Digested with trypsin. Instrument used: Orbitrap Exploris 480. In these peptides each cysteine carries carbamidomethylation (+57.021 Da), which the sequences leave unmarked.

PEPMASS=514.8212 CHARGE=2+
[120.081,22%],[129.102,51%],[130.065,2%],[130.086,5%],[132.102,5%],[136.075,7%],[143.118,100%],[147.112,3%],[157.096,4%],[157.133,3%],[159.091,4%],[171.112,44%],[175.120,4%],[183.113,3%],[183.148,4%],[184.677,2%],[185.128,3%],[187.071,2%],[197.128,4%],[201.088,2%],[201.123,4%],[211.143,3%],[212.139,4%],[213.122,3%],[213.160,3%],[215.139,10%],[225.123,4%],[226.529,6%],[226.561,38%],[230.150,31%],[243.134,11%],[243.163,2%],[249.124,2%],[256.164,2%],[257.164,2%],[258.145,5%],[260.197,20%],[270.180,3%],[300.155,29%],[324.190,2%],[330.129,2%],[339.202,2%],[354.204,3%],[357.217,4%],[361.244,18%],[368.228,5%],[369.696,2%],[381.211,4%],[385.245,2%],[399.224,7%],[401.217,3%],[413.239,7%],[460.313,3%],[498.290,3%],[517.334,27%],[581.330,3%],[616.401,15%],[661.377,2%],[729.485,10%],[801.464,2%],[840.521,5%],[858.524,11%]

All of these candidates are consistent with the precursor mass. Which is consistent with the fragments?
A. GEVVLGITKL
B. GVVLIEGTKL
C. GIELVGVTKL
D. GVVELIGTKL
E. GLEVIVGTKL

C - GIELVGVTKL. For the b and y ions, the match counts are 5 for A, 5 for B, 11 for C, 6 for D and 9 for E.

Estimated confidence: 99%
Identified fragments:
143.118 a2
129.102 internal VG-CO
171.112 b2
230.150 internal TK
300.155 b3
517.334 y5
260.197 y2
361.244 y3
616.401 y6
858.524 y8
243.134 internal IE
729.485 y7
215.139 internal IE-CO
413.239 b4
399.224 internal ELVG
258.145 internal GVT
840.521 y8-H2O
132.102 y1
212.139 internal TK-H2O
201.123 internal VT
225.123 internal IE-H2O
157.096 internal VG
270.180 internal LVG
460.313 y4
183.113 internal VT-H2O
213.160 internal LV
256.164 internal VGV
385.245 a4